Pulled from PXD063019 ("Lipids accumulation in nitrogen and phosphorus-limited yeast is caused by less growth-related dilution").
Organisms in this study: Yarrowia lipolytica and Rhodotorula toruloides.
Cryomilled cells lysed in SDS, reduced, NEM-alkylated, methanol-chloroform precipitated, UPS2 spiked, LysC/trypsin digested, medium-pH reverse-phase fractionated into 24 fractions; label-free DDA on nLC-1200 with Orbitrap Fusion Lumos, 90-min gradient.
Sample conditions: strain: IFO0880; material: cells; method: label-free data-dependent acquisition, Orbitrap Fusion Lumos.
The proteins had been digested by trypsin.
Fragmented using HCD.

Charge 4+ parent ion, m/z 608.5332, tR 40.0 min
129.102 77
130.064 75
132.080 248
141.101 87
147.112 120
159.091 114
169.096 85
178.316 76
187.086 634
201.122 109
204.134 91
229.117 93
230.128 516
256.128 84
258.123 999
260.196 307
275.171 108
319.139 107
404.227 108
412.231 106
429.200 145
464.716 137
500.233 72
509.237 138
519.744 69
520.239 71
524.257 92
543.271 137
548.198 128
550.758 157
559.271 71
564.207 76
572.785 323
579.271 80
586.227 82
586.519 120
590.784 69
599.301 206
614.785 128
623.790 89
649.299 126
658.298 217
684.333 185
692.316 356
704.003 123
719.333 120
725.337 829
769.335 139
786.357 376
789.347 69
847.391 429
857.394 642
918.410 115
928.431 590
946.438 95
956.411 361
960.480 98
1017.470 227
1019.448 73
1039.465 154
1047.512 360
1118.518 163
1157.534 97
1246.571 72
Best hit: AWVETRPM(+15.99)SEATQAAQDMHAGK
Confidence: 99%
Other contenders: nothing close
Theoretical neutral mass: 2430.1056 Da; Error: -0.8 ppm; Bonds covered: 14 of 21; Neutral mass: 2430.104 Da; Order not fixed by the main ion series: A1-W2, T5-E10, T12-Q13
Fragment matches:
129.102 77 y1-18
130.064 75 none
132.080 248 none
141.101 87 none
147.112 120 y1
159.091 114 immonium W
169.096 85 none
178.316 76 none
187.086 634 none
201.122 109 internal-VE-28
204.134 91 y2
229.117 93 internal-VE
230.128 516 a2
256.128 84 none
258.123 999 b2
260.196 307 none
275.171 108 y3
319.139 107 none
404.227 108 none
412.231 106 y4
429.200 145 y8^2
464.716 137 y9^2
500.233 72 none
509.237 138 none
519.744 69 y10-18^2
520.239 71 y10-17^2
524.257 92 none
543.271 137 y5
548.198 128 none
550.758 157 none
559.271 71 none
564.207 76 none
572.785 323 none
579.271 80 y11^2
586.227 82 none
586.519 120 none
590.784 69 none
599.301 206 none
614.785 128 y12^2
623.790 89 none
649.299 126 y18^3
658.298 217 y6
684.333 185 none
692.316 356 y19^3
704.003 123 none
719.333 120 none
725.337 829 y20^3
769.335 139 y7-17
786.357 376 y7
789.347 69 none
847.391 429 none
857.394 642 y8
918.410 115 none
928.431 590 y9
946.438 95 none
956.411 361 none
960.480 98 none
1017.470 227 none
1019.448 73 none
1039.465 154 y10-17
1047.512 360 none
1118.518 163 none
1157.534 97 y11
1246.571 72 none